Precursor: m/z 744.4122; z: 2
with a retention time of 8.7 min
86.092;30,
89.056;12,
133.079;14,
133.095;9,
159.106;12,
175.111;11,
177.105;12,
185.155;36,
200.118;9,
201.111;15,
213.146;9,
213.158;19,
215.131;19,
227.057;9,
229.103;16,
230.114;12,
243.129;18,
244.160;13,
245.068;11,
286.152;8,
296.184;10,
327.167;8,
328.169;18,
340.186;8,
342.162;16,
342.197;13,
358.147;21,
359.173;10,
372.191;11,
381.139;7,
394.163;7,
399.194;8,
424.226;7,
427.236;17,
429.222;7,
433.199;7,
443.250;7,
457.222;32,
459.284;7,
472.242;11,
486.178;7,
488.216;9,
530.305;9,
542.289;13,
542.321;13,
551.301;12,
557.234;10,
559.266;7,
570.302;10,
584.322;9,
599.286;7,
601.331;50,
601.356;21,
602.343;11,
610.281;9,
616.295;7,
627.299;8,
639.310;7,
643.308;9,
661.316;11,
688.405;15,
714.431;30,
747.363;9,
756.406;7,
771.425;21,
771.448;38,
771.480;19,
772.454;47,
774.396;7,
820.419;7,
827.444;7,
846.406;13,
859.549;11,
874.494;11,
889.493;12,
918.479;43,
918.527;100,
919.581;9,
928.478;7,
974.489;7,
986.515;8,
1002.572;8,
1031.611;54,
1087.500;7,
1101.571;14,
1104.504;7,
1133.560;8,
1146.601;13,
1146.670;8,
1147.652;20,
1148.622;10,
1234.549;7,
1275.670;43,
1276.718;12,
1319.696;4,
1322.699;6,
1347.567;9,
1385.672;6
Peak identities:
- b2, 213.16
- int. PMV, 328.17
- b3, 342.20
- int. PMVV, 427.24
- b4, 457.22
- b5, 570.30
- y5-NH3, 584.32
- y5, 601.36
- y6, 714.43
- b7-H2O, 756.41
- y7, 771.45
- b7, 774.40
- y8, 918.53
- y9, 1031.61
- y11, 1275.67
Candidates:
1) VLEDIFGLPMVVR (0.99)
Modified residues: none; Theoretical neutral mass: 1486.8218 Da; Precursor error: -8.0 ppm; Intensity explained: 29%; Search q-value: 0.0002; Protein: 3-deoxy-manno-octulosonate cytidylyltransferase (kdsB, O25016); Protein's organism: Helicobacter pylori; Precursor neutral mass: 1486.810 Da

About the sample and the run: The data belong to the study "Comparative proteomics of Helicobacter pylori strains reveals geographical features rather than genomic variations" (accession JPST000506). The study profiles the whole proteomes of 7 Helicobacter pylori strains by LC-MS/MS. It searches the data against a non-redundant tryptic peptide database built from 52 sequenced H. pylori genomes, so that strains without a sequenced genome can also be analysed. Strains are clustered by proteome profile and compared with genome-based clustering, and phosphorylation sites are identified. Sample conditions: organism: Helicobacter pylori. Protein digestion was performed with trypsin.